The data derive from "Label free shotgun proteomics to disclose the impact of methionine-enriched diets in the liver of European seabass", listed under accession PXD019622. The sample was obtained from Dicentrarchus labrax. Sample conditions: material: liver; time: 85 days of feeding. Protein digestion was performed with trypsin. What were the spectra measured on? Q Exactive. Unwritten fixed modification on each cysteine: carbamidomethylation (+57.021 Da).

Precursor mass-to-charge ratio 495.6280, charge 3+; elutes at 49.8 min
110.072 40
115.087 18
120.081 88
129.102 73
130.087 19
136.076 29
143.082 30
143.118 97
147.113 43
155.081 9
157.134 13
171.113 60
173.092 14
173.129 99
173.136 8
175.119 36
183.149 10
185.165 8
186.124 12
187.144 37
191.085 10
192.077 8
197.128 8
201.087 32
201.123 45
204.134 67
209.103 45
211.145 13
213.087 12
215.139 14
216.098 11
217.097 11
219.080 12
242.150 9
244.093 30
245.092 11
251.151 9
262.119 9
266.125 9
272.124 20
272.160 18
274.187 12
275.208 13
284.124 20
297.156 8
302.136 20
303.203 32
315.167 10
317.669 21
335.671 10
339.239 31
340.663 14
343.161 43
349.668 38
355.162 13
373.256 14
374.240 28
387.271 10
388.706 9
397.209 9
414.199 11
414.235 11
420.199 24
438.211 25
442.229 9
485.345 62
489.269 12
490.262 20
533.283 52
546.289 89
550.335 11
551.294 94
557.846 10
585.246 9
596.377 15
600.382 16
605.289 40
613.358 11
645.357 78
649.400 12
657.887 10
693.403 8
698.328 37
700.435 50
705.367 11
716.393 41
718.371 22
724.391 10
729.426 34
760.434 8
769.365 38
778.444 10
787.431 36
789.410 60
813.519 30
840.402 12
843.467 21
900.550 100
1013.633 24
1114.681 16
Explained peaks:
- 129.102: y1-H2O
- 130.087: y1-NH3
- 143.118: a2
- 147.113: y1
- 171.113: b2
- 242.150: b3
- 272.124: AAE internal
- 275.208: y2
- 284.124: AET-H2O internal
- 302.136: AET internal
- 339.239: PLK internal
- 485.345: y4
- 557.846: y10++
- 596.377: y5-NH3
- 613.358: y11-H2O++
- 657.887: y12++
- 693.403: y13++
- 700.435: y6
- 813.519: y7
- 900.550: y8
- 1013.633: y9
- 1114.681: y10
Best candidate: VAAETLSLSQPLKK - almost certain, 99%
PTMs: none; Calculated monoisotopic mass: 1483.8610 Da; Precursor mass error: +0.8 ppm; Matched intensity: 28%; Bond coverage: 11 of 13; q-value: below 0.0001; Precursor neutral mass: 1483.862 Da
Looks chimeric with: AHGATIM(+15.99)AAVGDAVGK (3+), giving y2 204.134, b2 209.103, b3 266.125, y3 303.203, y4 374.240, b5 438.211, y5 489.269, y6 546.289, b6 551.294, y7 645.357, b7 698.328, y8 716.393, b8 769.365, y9 787.431, b9 840.402